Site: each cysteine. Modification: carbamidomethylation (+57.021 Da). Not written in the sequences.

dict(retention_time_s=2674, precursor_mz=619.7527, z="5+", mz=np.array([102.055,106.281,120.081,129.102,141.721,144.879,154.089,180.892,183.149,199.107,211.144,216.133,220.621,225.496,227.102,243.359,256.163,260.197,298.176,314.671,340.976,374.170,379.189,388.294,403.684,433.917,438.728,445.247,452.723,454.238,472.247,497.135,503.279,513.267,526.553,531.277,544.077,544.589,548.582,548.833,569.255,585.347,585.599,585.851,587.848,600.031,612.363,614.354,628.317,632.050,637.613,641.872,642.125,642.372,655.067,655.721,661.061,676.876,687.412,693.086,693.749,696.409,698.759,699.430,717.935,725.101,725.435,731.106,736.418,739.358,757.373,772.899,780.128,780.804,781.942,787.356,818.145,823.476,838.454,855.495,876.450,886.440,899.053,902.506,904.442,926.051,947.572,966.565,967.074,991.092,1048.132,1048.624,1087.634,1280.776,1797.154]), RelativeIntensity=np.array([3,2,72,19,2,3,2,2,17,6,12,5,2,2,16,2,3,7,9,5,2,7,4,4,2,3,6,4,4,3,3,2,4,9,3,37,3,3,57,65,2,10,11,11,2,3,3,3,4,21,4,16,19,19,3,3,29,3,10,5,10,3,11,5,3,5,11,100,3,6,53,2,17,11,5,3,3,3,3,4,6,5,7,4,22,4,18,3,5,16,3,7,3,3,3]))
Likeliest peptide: SKESVPEFPLSPPKKKDLSLEEIQKKL
Posterior probability: 0.90
Alternatives: -
Modifications: none; Elemental formula: C141H236N34O43; Theoretical neutral mass: 3093.7326 Da; Explained intensity: 56%; Bond coverage: 12 of 26; Source protein: Stathmin (STMN1, P16949); Position in protein: 28-54; Protein's organism: Homo sapiens; Measured neutral mass: 3093.727 Da; Residues whose order the peaks leave open: S1-K2, E3-V5, P13-L18, S19-Q24, K26-L27
Matched peaks:
y19+++ 731.106
imm F 120.081
b7 757.373
b5 531.277
y17+++ 661.061
b8 904.442
y16+++ 632.050
y16++ 947.572
y20+++ 780.128
internal PL-CO 183.149
internal PE 227.102
y17++ 991.092
internal PL 211.144
y18+++ 698.759
b5-H2O 513.267
internal PLS 298.176
y2 260.197
y15++ 899.053
internal PEF 374.170
b2-NH3 199.107
b7-H2O 739.358
a8 876.450
b6++ 314.671
b2 216.133
y22+++ 855.495
y3 388.294
b7++ 379.189
a5 503.279
internal FPLS 445.247
b8++ 452.723
y9 1087.634
imm E 102.055

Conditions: Sample origin: Homo sapiens. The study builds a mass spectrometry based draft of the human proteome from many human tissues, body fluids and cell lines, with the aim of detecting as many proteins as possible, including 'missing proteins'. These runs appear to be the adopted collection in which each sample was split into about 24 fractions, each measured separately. Fragmentation by HCD.